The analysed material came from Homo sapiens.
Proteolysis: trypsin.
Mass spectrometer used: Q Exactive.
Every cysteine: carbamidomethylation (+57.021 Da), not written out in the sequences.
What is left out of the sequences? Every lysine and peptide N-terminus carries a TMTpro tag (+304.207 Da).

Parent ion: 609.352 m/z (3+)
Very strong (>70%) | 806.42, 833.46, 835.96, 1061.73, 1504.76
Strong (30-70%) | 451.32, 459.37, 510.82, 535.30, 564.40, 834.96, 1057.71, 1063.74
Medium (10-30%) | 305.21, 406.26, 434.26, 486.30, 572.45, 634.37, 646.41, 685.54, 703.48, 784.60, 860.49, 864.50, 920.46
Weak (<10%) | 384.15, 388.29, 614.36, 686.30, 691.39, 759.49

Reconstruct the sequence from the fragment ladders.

For precursor m/z 609.352 and charge 3+: neutral mass 1825.034 Da.

We read the b series from the N-terminus, starting from a proton (1.007):
b1 406.26: +405.25 = T with the terminal +304.21
b2 535.30: +129.04 = E
b3 634.37: +99.07 = V
b4 691.39: +57.02 = G
b5 806.42: +115.03 = D
b6 920.46: +114.04 = N
Taking water and the last b ion from MH+ leaves 887.57 = a gap (residues unknown)

From these steps alone: TEVGDN<887.57>.

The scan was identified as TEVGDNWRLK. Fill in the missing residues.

- WRLK(+304.21): calculated 887.567, observed 887.57
Total: 1825.034 Da calculated, 1825.034 Da from the precursor.

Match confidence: firm, 99%
Peak annotations: 451.32 is y1; 564.40 is y2; 510.82 is y5 2+; 406.26 is b1; 535.30 is b2; 634.37 is b3; 691.39 is b4; 806.42 is b5; 920.46 is b6; 703.48 is y3-NH3; 305.21 is whole tag